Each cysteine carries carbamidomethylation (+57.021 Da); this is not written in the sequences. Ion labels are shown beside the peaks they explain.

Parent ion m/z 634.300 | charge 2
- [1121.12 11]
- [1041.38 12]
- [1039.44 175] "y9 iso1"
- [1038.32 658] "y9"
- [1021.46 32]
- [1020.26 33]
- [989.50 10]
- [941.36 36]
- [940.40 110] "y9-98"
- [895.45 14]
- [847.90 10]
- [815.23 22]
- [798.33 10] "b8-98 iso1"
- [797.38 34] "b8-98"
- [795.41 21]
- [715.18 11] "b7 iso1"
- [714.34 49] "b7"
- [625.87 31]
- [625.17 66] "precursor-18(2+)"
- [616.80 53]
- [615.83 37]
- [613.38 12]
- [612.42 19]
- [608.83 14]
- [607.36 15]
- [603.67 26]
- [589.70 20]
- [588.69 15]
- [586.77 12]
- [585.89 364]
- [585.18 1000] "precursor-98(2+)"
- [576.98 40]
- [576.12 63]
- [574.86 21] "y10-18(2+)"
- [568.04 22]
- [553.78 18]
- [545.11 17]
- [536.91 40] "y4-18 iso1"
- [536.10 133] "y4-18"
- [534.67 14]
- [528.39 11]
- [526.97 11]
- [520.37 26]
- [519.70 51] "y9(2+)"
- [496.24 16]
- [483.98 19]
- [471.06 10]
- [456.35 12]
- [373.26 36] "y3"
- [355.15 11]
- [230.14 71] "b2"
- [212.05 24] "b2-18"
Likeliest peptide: TKPSSNVT[Phospho]PEK
Conf.: 99%
Modified residues: phosphorylation on T8
Formula: C50H87N14O22P
Monoisotopic mass: 1266.5857 Da
Intensity explained: 69%
Taxon: Mus musculus
Measured neutral mass: 1266.585 Da

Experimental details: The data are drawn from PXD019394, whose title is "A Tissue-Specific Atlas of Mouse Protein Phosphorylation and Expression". Species: Mus musculus. Experimental condition: run type: fraction series; material: testis; extract: phosphopeptides, SCX-IMAC enrichment; fraction: 11. Digestion was done with trypsin. Instrument: LTQ Orbitrap; fragmentation: CID. MS2 resolution: low (0.5 m/z tolerance).